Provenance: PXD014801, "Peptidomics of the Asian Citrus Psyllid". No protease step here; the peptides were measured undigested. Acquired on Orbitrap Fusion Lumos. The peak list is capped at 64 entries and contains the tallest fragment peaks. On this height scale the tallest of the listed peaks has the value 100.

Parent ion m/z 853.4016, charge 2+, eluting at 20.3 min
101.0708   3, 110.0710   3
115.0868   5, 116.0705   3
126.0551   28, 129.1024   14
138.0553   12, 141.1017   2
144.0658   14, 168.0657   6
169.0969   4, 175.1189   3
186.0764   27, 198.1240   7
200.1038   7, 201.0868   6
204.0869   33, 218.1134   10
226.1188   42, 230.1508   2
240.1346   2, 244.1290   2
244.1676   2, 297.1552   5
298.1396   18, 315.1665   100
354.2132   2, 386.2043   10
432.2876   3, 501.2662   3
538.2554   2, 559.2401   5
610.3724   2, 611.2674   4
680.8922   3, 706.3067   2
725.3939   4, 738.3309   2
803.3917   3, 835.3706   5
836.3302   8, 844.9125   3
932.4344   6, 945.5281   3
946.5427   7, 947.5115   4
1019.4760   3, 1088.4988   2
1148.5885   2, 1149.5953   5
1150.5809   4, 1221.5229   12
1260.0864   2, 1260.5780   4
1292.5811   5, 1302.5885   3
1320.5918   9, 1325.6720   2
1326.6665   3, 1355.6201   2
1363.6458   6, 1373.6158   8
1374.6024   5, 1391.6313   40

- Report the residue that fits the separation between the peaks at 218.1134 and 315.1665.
  A gap of 97.0531 fits proline (P), residue mass 97.0528.

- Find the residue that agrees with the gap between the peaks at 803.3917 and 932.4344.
  The interval measures 129.0427 and matches glutamate (E), residue mass 129.0426.

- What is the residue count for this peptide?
  Peptide length = 17 residues.

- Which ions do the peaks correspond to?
  101.0708 is imm Q, 141.1017 is internal AP-CO, 169.0969 is internal AP, 198.1240 is b2-H2O, 200.1038 is y2-H2O, 201.0868 is y2-NH3, 218.1134 is y2, 226.1188 is internal PQ, 297.1552 is y3-H2O, 298.1396 is y3-NH3, 315.1665 is y3, 386.2043 is y4, 501.2662 is b5, 611.2674 is b12²⁺, 803.3917 is b8, 932.4344 is b9, 1019.4760 is b10, 1088.4988 is b11-H2O, 1221.5229 is b12, 1302.5885 is b13-H2O, 1320.5918 is b13, 1373.6158 is b14-H2O, 1374.6024 is b14-NH3, 1391.6313 is b14

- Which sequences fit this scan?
  SKLGDSSQESSDVAPQA
Match probability: 0.98
Next best: none in contention

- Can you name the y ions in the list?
  y2, y3 and y4.